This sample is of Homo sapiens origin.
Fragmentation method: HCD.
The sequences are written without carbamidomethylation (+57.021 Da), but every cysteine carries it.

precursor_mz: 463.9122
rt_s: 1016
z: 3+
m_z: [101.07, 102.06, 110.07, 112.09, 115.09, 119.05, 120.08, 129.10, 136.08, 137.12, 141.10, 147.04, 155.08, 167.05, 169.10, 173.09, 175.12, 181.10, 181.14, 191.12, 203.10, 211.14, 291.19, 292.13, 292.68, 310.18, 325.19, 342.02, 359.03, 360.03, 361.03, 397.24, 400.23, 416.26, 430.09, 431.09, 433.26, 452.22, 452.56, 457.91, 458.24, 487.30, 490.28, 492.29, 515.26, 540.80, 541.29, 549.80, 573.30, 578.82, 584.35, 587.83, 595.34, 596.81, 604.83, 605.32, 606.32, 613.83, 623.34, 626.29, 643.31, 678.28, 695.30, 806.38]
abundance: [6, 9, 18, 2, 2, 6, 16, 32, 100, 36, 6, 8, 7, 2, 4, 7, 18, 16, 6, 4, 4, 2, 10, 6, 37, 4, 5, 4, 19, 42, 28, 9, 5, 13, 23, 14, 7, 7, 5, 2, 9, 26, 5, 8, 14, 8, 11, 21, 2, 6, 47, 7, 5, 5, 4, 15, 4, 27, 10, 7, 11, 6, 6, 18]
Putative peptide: YQDRDKPAQIR (99%)
Modifications: none
Calculated monoisotopic mass: 1388.7161 Da
Matched intensity: 50%
Cleavages seen: 8 of 10
Protein: T-complex protein 1 subunit delta (CCT4, P50991)
Location: 24-34
Protein's organism: Homo sapiens
Observed mass: 1388.715 Da
Fragment assignments:
mz,ion
175.12,y1
416.26,y3
487.30,y4
584.35,y5
292.68,y5^2
492.29,y8^2
549.80,y9^2
613.83,y10^2
292.13,b2
678.28,b5
806.38,b6
452.22,b7^2
540.80,y9-H2O^2
541.29,y9-NH3^2
604.83,y10-H2O^2
605.32,y10-NH3^2
457.91,precursor-H2O^3
458.24,precursor-NH3^3
141.10,internal PA-CO
169.10,internal PA
400.23,internal RDK
515.26,internal DRDK
101.07,immonium Q
112.09,immonium R-NH3
136.08,immonium Y